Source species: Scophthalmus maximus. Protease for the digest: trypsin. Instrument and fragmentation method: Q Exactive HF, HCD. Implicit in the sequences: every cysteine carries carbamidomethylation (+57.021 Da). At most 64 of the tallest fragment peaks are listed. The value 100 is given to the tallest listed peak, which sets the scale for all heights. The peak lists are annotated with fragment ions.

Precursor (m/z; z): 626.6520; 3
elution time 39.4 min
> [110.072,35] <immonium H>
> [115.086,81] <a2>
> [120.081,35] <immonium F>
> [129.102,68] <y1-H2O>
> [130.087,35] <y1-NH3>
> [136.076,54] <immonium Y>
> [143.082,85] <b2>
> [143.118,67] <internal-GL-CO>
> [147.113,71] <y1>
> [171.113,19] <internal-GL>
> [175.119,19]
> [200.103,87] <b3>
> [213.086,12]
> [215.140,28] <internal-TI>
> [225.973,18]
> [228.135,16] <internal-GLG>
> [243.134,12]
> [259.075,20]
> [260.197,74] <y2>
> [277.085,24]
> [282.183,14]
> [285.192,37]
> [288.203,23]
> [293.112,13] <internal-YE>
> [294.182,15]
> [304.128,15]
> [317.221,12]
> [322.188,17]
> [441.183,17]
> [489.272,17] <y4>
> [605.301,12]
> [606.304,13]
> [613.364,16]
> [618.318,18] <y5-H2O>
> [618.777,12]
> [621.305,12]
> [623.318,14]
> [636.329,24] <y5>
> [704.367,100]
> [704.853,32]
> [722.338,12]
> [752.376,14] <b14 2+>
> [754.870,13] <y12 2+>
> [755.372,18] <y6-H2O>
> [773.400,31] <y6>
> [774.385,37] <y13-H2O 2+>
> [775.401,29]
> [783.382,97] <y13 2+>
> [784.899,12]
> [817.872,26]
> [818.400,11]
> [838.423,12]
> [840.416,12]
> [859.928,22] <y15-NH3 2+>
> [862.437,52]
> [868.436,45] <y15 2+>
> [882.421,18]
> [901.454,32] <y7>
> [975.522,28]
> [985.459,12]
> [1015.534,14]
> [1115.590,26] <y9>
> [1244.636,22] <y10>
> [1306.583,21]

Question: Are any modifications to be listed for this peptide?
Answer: No, none.

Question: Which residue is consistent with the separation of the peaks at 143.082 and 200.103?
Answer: The peaks are 57.021 apart, matching glycine (G) with residue mass 57.021.

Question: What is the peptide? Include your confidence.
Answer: AAGLGTYETIQHFNDIK (confidence 99%)

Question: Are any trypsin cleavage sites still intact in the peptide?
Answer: There are none.